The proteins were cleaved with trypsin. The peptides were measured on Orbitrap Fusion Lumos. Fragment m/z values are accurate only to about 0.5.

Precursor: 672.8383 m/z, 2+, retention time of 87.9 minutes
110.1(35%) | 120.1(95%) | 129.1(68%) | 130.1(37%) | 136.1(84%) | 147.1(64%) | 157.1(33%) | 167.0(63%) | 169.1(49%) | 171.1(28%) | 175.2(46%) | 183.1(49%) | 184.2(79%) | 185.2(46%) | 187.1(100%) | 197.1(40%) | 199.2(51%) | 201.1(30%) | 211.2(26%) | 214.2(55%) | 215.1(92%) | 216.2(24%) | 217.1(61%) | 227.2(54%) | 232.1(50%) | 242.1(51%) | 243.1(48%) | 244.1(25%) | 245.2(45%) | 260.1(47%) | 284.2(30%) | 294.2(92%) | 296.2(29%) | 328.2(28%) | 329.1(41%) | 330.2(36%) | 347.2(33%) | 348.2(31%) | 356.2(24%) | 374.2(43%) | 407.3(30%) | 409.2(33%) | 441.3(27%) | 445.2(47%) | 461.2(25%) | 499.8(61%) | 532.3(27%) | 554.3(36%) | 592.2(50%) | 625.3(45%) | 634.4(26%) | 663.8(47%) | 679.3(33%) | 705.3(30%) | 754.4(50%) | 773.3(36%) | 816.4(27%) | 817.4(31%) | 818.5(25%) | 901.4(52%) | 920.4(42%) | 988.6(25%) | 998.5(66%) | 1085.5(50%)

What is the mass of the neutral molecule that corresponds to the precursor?
By the relation M = (m/z − 1.00728) × 2, M is 1343.662 Da.

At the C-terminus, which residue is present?
Lysine (K).

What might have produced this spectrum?
QMSPFEAFIFK (0.99)

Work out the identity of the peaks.
120.1 = immonium F; 129.1 = y1-H2O; 147.1 = y1; 232.1 = a2; 260.1 = b2; 294.2 = y2; 329.1 = b3-H2O; 347.2 = b3; 407.3 = y3; 499.8 = y8^2; 554.3 = y4; 625.3 = y5; 663.8 = parent-H2O^2; 754.4 = y6; 773.3 = b7-H2O; 901.4 = y7; 920.4 = b8-H2O; 998.5 = y8; 1085.5 = y9

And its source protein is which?
Uncharacterized protein (SPN3US_0077, G5DEH0), residues 68 to 78.